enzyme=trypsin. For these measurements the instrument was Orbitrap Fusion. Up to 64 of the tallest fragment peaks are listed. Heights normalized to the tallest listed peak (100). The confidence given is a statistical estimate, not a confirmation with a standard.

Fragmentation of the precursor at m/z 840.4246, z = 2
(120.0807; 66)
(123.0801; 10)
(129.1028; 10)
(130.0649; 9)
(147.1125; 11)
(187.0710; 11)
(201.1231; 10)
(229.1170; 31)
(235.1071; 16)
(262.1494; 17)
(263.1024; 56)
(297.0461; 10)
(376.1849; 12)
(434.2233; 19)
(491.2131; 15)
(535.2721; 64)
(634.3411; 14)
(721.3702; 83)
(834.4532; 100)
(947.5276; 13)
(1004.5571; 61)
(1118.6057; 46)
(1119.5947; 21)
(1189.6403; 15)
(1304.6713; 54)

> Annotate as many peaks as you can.
147.1125,y1
434.2233,y4
535.2721,y5
634.3411,y6
721.3702,y7
834.4532,y8
947.5276,y9
1004.5571,y10
1118.6057,y11
1189.6403,y12
1304.6713,y13
263.1024,b2
376.1849,b3
491.2131,b4
129.1028,y1-H2O
235.1071,a2
187.0710,internal-DA
201.1231,internal-LS
229.1170,internal-DI
120.0807,immonium F

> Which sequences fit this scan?
FDIDANGILSVTATDK - very strong, 99%

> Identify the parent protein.
Uncharacterized protein (CHLRE_06g250100v5, A8HYV3), residues 510 to 525 (other genes whose proteins hold it: 1).